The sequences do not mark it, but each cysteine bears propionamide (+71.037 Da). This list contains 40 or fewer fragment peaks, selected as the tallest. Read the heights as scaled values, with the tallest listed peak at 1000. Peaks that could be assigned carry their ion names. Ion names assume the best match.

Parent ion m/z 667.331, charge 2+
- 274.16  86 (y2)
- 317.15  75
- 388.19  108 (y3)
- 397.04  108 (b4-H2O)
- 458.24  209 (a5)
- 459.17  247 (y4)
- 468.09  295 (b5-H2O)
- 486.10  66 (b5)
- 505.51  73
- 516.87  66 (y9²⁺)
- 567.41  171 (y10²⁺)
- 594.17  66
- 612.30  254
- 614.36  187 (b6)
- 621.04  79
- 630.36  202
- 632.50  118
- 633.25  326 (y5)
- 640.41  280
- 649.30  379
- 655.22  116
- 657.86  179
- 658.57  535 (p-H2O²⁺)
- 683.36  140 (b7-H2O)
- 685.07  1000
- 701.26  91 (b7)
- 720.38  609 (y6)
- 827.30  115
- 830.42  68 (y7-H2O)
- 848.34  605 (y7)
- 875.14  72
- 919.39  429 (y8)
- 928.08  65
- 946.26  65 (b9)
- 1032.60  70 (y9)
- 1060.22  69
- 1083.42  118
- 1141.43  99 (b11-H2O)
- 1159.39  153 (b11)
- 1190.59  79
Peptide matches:
* EATLAQSCANVR (very high, 99%)
PTMs: only the fixed ones
Formula: C53H92N18O20S
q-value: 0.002

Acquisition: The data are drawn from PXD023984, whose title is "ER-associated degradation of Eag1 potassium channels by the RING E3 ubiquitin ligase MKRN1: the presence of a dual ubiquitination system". The sample is from Homo sapiens. The protease here was trypsin. Fragment masses are of low resolution, good to about 0.5 m/z.